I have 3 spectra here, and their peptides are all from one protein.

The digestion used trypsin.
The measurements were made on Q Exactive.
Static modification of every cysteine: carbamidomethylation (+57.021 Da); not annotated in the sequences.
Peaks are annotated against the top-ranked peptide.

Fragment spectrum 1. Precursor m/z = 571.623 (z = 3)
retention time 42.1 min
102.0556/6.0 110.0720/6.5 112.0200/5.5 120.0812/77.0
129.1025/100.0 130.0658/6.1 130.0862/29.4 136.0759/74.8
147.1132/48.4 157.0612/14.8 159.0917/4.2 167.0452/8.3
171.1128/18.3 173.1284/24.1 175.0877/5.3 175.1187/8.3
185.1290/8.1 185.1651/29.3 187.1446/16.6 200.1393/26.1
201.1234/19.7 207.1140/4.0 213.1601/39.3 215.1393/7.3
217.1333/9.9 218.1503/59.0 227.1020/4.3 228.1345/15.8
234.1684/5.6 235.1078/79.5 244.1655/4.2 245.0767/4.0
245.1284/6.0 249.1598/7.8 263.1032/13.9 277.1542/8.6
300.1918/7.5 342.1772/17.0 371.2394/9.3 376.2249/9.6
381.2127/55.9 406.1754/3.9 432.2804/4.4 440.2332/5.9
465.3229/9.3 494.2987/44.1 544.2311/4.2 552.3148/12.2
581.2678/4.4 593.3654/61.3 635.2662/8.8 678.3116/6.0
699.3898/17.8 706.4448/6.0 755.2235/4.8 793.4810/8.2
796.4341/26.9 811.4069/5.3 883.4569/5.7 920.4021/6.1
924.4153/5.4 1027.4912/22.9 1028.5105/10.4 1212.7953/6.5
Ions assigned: 102.0556: E immonium | 120.0812: F immonium | 129.1025: y1-H2O | 130.0862: y1-NH3 | 136.0759: Y immonium | 147.1132: y1 | 185.1651: internal IV-CO | 200.1393: y2-H2O | 201.1234: y2-NH3 | 213.1601: internal IV | 218.1503: y2 | 235.1078: a2 | 245.0767: internal DE | 249.1598: internal LY-CO | 263.1032: b2 | 277.1542: internal LY | 300.1918: internal SIV | 376.2249: internal VLY | 381.2127: y3 | 494.2987: y4 | 593.3654: y5 | 635.2662: b5 | 706.4448: y6 | 793.4810: y7
Top hit: DFKDENGNSIVLYAK (secure, 99%)

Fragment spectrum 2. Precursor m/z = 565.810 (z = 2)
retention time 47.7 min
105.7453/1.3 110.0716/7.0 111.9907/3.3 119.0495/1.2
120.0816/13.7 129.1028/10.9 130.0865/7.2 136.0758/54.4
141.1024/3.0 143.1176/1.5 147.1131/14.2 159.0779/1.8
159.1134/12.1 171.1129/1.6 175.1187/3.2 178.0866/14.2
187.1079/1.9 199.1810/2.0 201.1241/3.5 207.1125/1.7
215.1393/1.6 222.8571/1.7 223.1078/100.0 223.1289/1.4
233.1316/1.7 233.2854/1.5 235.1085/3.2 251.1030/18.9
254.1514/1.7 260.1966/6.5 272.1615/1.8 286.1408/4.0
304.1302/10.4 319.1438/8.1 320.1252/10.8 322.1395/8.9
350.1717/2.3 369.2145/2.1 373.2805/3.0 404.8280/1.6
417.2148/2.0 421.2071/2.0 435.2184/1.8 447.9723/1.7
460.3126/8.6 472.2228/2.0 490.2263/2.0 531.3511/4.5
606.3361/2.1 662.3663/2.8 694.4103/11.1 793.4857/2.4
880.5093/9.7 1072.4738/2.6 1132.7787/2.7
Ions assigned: 129.1028: y1-H2O | 130.0865: y1-NH3 | 136.0758: Y immonium | 147.1131: y1 | 159.0779: internal AS | 159.1134: internal SV-CO | 187.1079: internal SV | 201.1241: internal SL | 207.1125: internal YA-CO | 223.1078: a2 | 235.1085: internal YA | 251.1030: b2 | 254.1514: internal ASL-H2O | 260.1966: y2 | 272.1615: internal ASL | 304.1302: internal YAS-H2O | 320.1252: b3-H2O | 322.1395: internal YAS | 350.1717: internal YSV | 373.2805: y3 | 421.2071: internal SVYA | 460.3126: y4 | 531.3511: y5 | 694.4103: y6 | 793.4857: y7 | 880.5093: y8
Top hit: SYSVYASLLK (secure, 99%)

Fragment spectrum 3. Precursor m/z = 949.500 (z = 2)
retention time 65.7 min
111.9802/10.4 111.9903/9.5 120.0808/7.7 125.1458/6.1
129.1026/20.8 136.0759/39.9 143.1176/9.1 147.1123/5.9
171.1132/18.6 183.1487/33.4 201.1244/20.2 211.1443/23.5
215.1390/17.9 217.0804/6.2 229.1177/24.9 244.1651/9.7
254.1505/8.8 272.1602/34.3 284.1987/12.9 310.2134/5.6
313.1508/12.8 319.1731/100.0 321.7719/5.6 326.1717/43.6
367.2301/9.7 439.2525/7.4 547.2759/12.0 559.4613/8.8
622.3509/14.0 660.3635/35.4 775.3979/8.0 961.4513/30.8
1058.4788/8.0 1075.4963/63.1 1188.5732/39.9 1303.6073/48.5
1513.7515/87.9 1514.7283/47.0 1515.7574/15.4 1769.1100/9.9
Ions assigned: 143.1176: a2 | 171.1132: b2 | 183.1487: internal PL-CO | 201.1244: internal LD-CO | 211.1443: internal PL | 215.1390: internal LT | 229.1177: internal LD | 254.1505: internal GLT-H2O | 272.1602: internal GLT | 284.1987: b3 | 319.1731: y3 | 326.1717: internal PLD | 367.2301: b4-H2O | 439.2525: internal PLDL | 547.2759: y5 | 660.3635: y6 | 775.3979: y7 | 961.4513: y9 | 1058.4788: y10-NH3 | 1075.4963: y10 | 1188.5732: y11 | 1303.6073: y12 | 1513.7515: y14
Top hit: IGLTPLDLNGEDIIDGSR (secure, 99%)

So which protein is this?
Dentilisin component prtP like protein (prtP, S6A8U2, Treponema pedis).

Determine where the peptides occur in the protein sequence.
DFKDENGNSIVLYAK (201-215), SYSVYASLLK (562-571), IGLTPLDLNGEDIIDGSR (679-696).

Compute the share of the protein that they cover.
Together they cover 43 out of 746 residues (6%).